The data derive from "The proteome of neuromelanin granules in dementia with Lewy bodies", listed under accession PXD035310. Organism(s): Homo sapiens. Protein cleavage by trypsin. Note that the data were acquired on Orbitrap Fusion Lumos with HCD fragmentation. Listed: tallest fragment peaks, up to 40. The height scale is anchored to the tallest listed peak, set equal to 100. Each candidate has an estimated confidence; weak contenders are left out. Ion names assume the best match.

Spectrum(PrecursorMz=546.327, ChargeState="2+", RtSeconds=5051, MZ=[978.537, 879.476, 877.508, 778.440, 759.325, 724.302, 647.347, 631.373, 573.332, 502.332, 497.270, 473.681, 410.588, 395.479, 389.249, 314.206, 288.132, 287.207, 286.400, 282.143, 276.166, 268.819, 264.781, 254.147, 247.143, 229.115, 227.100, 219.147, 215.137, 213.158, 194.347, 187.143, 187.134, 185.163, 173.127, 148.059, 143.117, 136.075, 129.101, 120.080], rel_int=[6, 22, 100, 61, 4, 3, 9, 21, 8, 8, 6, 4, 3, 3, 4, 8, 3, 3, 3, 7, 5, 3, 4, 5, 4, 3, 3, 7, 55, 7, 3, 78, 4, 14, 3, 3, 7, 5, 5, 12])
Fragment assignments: 276.166 = y2, 389.249 = y3, 502.332 = y4, 631.373 = y5, 778.440 = y6, 877.508 = y7, 215.137 = b2, 314.206 = b3, 187.143 = a2, 185.163 = internal-IV-CO, 213.158 = internal-IV, 219.147 = internal-VF-CO, 247.143 = internal-VF, 120.080 = imm F
First choice: TIVFELLTR
Estimated confidence: confident
Share of listed intensity explained: 74%
Bond coverage: 6 of 8
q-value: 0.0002
Neutral mass: 1090.639 Da